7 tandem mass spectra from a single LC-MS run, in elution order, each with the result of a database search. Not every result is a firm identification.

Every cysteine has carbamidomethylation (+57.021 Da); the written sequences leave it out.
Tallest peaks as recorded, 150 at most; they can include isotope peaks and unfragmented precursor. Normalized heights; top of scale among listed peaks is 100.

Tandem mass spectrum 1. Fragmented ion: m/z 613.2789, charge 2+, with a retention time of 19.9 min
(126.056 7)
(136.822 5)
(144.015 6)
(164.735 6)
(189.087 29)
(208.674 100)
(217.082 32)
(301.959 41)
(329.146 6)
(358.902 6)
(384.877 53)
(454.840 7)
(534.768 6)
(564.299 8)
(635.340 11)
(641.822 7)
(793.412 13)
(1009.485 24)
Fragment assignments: 564.299 -> y6; 635.340 -> y7 +A; 793.412 -> y9 +SA; 1009.485 -> y11 +SE; 217.082 -> b2 +SE; 189.087 -> a2
Best hit: SESESAASGSVSK
ID confidence: highly likely
Mass error: -3.1 ppm
Intensity explained: 32%
Backbone bonds with an ion: 4 of 12
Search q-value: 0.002

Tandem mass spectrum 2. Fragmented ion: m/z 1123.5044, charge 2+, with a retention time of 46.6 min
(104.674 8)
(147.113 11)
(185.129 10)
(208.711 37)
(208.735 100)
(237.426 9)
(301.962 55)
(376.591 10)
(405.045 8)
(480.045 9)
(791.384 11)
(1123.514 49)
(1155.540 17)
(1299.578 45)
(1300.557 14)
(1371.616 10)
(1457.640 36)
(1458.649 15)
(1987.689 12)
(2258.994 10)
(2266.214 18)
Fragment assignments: 147.113 -> y1 +K; 791.384 -> y7; 1299.578 -> y12; 1457.640 -> y14 +SA; 185.129 -> b2 +IA; 1458.649 -> y14+i
Best hit: IATETDSASAGSSNYSGEEIEK
ID confidence: about even

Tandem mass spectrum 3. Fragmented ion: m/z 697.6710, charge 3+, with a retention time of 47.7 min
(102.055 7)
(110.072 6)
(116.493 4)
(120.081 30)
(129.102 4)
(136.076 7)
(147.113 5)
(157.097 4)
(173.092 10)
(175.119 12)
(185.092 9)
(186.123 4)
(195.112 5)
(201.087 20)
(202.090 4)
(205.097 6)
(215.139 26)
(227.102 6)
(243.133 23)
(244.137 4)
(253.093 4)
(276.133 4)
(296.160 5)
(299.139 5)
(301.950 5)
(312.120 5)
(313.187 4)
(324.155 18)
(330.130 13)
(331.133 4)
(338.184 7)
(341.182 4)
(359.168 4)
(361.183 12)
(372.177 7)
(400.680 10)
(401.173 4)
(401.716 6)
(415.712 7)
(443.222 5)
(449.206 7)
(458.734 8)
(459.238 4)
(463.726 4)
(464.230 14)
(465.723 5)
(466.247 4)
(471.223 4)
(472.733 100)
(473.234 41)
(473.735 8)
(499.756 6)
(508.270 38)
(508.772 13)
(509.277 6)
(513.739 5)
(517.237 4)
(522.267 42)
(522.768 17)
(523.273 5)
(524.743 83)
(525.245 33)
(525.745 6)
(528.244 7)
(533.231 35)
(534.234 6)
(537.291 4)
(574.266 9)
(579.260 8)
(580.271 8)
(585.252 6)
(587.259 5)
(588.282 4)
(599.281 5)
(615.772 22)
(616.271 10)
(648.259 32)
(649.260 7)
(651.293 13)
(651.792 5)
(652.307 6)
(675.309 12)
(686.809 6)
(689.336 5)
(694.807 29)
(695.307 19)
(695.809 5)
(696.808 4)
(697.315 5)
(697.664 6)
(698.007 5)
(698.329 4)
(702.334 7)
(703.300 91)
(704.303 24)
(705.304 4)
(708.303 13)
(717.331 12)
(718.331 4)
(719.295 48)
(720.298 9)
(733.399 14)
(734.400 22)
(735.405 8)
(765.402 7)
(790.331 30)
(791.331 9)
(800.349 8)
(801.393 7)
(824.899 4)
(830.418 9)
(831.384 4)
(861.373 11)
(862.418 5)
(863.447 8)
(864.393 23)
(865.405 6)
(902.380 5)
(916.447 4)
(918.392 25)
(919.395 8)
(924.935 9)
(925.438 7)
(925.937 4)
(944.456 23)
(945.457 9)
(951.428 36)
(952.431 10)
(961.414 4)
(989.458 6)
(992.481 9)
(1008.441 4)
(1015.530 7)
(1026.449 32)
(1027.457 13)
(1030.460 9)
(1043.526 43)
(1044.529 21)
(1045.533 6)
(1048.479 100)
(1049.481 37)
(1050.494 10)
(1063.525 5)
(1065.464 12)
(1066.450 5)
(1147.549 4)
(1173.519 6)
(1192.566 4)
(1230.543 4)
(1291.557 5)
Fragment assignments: 147.113 -> y1 +K; 464.230 -> y4 +STE; 579.260 -> y5 +D; 708.303 -> y6 +E; 864.393 -> y8 +GV; 951.428 -> y9 +S; 1048.479 -> y10 +P; 524.743 -> y10^2; 1147.549 -> y11 +V; 824.899 -> y15^2; 924.935 -> y17^2 +EA; 989.458 -> y18^2 +E; 243.133 -> b2 +LE; 372.177 -> b3 +E; 580.271 -> b5 +AH; 717.331 -> b6 +H; 359.168 -> b6^2; 830.418 -> b7 +L; 415.712 -> b7^2; 944.456 -> b8 +N; 472.733 -> b8^2; 1043.526 -> b9 +V; 522.267 -> b9^2; 129.102 -> y1-H2O; 1030.460 -> y10-H2O; 463.726 -> b8-H2O^2; 215.139 -> a2; 689.336 -> a6; 1015.530 -> a9; 157.097 -> internal-GV; 173.092 -> internal-EA-CO; 185.092 -> internal-PS; 201.087 -> internal-EA; 312.120 -> internal-EEA-H2O; 330.130 -> internal-EEA; 341.182 -> internal-VPSG; 585.252 -> internal-PSGVED; 102.055 -> Imm-E; 110.072 -> Imm-H; 202.090 -> internal-EA+i; 244.137 -> b2+i; 331.133 -> internal-EEA+i; 473.234 -> b8^2+i; 473.735 -> b8^2+2i; 522.768 -> b9^2+i; 523.273 -> b9^2+2i; 525.245 -> y10^2+i; 525.745 -> y10^2+2i; 718.331 -> b6+i; 925.438 -> y17^2+i; 925.937 -> y17^2+2i; 945.457 -> b8+i; 952.431 -> y9+i; 1044.529 -> b9+i; 1045.533 -> b9+2i; 1049.481 -> y10+i
Best hit: LEEAHHLNVPSGVEDSTEK
ID confidence: almost certain
Mass error: -0.2 ppm
Intensity explained: 48%
Backbone bonds with an ion: 15 of 18
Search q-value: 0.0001

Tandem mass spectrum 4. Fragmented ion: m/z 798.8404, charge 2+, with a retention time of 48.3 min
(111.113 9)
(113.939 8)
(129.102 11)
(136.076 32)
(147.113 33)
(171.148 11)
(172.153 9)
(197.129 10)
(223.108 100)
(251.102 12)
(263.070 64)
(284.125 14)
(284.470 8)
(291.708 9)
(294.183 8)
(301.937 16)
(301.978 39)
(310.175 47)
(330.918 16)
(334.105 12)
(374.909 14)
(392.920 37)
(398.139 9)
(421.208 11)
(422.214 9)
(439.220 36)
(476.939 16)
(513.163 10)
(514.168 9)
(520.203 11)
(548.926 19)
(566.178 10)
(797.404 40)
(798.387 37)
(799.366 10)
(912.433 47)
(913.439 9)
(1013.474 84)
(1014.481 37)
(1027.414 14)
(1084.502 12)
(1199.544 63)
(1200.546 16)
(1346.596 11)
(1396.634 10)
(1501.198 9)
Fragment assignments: 147.113 -> y1 +K; 310.175 -> y2 +Y; 439.220 -> y3 +E; 912.433 -> y8; 1013.474 -> y9 +T; 1084.502 -> y10 +A; 1199.544 -> y11 +D; 1346.596 -> y12 +M(+15.99); 251.102 -> b2 +SY; 398.139 -> b3 +M(+15.99); 513.163 -> b4 +D; 129.102 -> y1-H2O; 421.208 -> y3-H2O; 520.203 -> b5-CH4SO; 223.108 -> a2; 263.070 -> internal-M(+15.99)D; 334.105 -> internal-M(+15.99)DA; 136.076 -> Imm-Y; 913.439 -> y8+i; 1014.481 -> y9+i; 1200.546 -> y11+i
Best hit: SYM(+15.99)DATDGSTIEYK
ID confidence: almost certain
Mass error: +0.1 ppm
Intensity explained: 63%
Backbone bonds with an ion: 8 of 13
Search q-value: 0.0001

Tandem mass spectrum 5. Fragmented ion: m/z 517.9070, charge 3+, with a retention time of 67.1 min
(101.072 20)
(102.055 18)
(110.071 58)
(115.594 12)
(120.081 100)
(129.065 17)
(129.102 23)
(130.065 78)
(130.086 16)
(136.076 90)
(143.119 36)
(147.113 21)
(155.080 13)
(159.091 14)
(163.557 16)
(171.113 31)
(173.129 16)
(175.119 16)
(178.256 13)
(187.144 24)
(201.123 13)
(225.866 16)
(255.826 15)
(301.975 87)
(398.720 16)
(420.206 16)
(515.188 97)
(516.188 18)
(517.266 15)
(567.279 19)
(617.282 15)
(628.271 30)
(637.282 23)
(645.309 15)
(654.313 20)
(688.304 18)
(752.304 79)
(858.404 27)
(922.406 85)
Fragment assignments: 147.113 -> y1 +K; 420.206 -> y4 +SAD; 567.279 -> y5 +F; 654.313 -> y6 +S; 515.188 -> b4; 628.271 -> b5 +L; 129.102 -> y1-H2O; 130.086 -> y1-NH3; 637.282 -> y6-NH3; 101.072 -> Imm-Q; 110.071 -> Imm-H; 120.081 -> Imm-F; 516.188 -> b4+i
Best hit: HDFDLQAASFSADK
ID confidence: highly likely
Mass error: -0.6 ppm
Intensity explained: 37%
Backbone bonds with an ion: 6 of 13
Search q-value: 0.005

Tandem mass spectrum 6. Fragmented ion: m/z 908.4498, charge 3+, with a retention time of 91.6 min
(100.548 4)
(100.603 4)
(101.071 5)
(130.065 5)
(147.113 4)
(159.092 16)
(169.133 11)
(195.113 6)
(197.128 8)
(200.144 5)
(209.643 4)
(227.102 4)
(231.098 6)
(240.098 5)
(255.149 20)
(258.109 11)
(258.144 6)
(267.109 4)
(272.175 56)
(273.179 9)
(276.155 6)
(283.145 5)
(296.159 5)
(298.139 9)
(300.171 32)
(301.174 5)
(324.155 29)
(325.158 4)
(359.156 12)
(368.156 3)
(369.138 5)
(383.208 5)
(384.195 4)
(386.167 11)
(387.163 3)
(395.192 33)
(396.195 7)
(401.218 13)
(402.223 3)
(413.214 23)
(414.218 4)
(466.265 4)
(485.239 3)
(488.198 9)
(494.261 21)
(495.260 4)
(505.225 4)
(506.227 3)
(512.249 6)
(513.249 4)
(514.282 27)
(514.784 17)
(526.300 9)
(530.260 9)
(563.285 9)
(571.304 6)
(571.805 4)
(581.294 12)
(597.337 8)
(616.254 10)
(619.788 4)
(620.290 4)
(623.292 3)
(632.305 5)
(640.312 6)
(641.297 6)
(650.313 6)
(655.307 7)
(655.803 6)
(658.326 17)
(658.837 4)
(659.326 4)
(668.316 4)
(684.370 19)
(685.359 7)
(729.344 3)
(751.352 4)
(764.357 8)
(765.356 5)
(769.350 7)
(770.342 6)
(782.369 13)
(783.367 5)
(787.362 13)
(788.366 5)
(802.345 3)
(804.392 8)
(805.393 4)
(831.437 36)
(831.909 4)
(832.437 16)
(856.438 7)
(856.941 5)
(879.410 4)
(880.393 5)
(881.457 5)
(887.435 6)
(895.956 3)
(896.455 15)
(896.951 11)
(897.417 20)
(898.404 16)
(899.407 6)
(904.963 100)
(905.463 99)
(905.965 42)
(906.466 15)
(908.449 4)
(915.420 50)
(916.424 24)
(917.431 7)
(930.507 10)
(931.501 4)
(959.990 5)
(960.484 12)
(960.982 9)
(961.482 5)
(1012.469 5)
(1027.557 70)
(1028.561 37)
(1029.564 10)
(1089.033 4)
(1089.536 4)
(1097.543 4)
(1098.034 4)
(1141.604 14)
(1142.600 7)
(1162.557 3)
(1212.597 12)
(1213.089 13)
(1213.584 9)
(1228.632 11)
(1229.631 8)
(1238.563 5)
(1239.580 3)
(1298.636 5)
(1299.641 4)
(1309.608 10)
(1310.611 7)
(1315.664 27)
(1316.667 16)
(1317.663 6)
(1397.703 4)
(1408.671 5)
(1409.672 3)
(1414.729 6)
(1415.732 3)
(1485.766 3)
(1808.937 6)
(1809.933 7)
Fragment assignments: 147.113 -> y1 +K; 276.155 -> y2 +E; 413.214 -> y3 +H; 526.300 -> y4 +L; 597.337 -> y5 +A; 684.370 -> y6 +S; 831.437 -> y7 +F; 930.507 -> y8 +V; 1027.557 -> y9 +P; 514.282 -> y9^2; 1141.604 -> y10 +N; 571.304 -> y10^2; 1228.632 -> y11 +S; 1315.664 -> y12 +S; 1414.729 -> y13 +V; 1485.766 -> y14 +A; 856.438 -> y16^2 +PE; 1808.937 -> y17 +P; 904.963 -> y17^2; 1097.543 -> y20^2 +QEQ; 1212.597 -> y22^2 +TE; 300.171 -> b2 +WL; 401.218 -> b3 +T; 530.260 -> b4 +E; 658.326 -> b5 +Q; 787.362 -> b6 +E; 915.420 -> b7 +Q; 1012.469 -> b8 +P; 1238.563 -> b10 +PE; 1309.608 -> b11 +A; 1408.671 -> b12 +V; 258.144 -> y2-H2O; 1298.636 -> y12-NH3; 1397.703 -> y13-NH3; 895.956 -> y17-H2O^2; 896.455 -> y17-NH3^2; 959.990 -> y18-H2O^2; 960.484 -> y18-NH3^2; 1089.033 -> y20-NH3^2; 383.208 -> b3-H2O; 512.249 -> b4-H2O; 640.312 -> b5-H2O; 641.297 -> b5-NH3; 769.350 -> b6-H2O; 770.342 -> b6-NH3; 897.417 -> b7-H2O; 898.404 -> b7-NH3; 272.175 -> a2; 908.449 -> precursor^3; 169.133 -> internal-PV-CO; 195.113 -> internal-PP; 197.128 -> internal-PV; 227.102 -> internal-PE; 231.098 -> internal-TE; 240.098 -> internal-EQ-H2O; 258.109 -> internal-EQ; 267.109 -> internal-HE; 298.139 -> internal-PEA; 324.155 -> internal-PPE; 359.156 -> internal-TEQ; 368.156 -> internal-QEQ-H2O; 386.167 -> internal-QEQ; 395.192 -> internal-PPEA; 488.198 -> internal-TEQE; 494.261 -> internal-PPEAV; 581.294 -> internal-PPEAVS; 101.071 -> Imm-Q; 159.092 -> Imm-W; 273.179 -> a2+i; 301.174 -> b2+i; 325.158 -> internal-PPE+i; 396.195 -> internal-PPEA+i; 402.223 -> b3+i; 414.218 -> y3+i; 495.260 -> internal-PPEAV+i; 513.249 -> b4-H2O+i; 514.784 -> y9^2+i; 571.805 -> y10^2+i; 659.326 -> b5+i; 788.366 -> b6+i; 832.437 -> y7+i; 856.941 -> y16^2+i; 896.951 -> y17-NH3^2+i; 899.407 -> b7-NH3+i; 905.463 -> y17^2+i; 905.965 -> y17^2+2i; 906.466 -> y17^2+3i; 916.424 -> b7+i; 917.431 -> b7+2i; 960.982 -> y18-NH3^2+i; 961.482 -> y18-NH3^2+2i; 1028.561 -> y9+i; 1029.564 -> y9+2i; 1089.536 -> y20-NH3^2+i; 1142.600 -> y10+i; 1213.089 -> y22^2+i; 1213.584 -> y22^2+2i; 1229.631 -> y11+i; 1299.641 -> y12-NH3+i; 1310.611 -> b11+i; 1316.667 -> y12+i; 1317.663 -> y12+2i; 1409.672 -> b12+i; 1415.732 -> y13+i; 1809.933 -> y17+i
Best hit: WLTEQEQPPEAVSSNPVFSALHEK
ID confidence: almost certain
Mass error: +1.4 ppm
Intensity explained: 86%
Backbone bonds with an ion: 21 of 23
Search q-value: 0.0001

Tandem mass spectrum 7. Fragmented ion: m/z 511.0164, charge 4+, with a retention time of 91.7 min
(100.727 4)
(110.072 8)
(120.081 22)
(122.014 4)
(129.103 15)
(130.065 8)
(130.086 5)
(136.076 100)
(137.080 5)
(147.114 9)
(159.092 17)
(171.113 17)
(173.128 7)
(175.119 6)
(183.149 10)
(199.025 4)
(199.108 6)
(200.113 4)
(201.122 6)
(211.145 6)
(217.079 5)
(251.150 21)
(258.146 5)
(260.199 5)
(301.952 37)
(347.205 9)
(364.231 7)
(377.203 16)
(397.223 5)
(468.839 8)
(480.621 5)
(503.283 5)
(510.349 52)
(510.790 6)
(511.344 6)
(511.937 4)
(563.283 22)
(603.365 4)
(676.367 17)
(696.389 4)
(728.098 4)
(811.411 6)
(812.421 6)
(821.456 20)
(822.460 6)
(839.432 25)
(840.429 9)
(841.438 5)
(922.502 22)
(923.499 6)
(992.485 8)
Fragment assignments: 147.114 -> y1 +K; 377.203 -> y3 +TE; 563.283 -> y4 +W; 676.367 -> y5 +L; 839.432 -> y6 +Y; 992.485 -> b8; 129.103 -> y1-H2O; 130.086 -> y1-NH3; 258.146 -> y2-H2O; 811.411 -> b7-H2O; 173.128 -> internal-IS-CO; 183.149 -> internal-PI-CO; 201.122 -> internal-IS; 211.145 -> internal-PI; 110.072 -> Imm-H; 120.081 -> Imm-F; 136.076 -> Imm-Y; 159.092 -> Imm-W; 137.080 -> Imm-Y+i; 840.429 -> y6+i; 841.438 -> y6+2i
Best hit: KHSEFISYPIYLWTEK
ID confidence: highly likely
Mass error: +0.4 ppm
Intensity explained: 52%
Backbone bonds with an ion: 6 of 15
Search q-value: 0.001

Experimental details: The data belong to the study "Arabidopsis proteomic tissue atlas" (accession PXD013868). Sample from Arabidopsis thaliana. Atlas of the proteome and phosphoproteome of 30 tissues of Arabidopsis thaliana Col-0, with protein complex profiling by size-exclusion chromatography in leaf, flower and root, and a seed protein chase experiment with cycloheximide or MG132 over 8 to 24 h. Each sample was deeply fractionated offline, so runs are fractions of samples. Sample details: strain: Columbia-0; genotype: wild type. The digest was prepared with trypsin. The mass spectrometer used was Q Exactive HF, with HCD as the fragmentation method.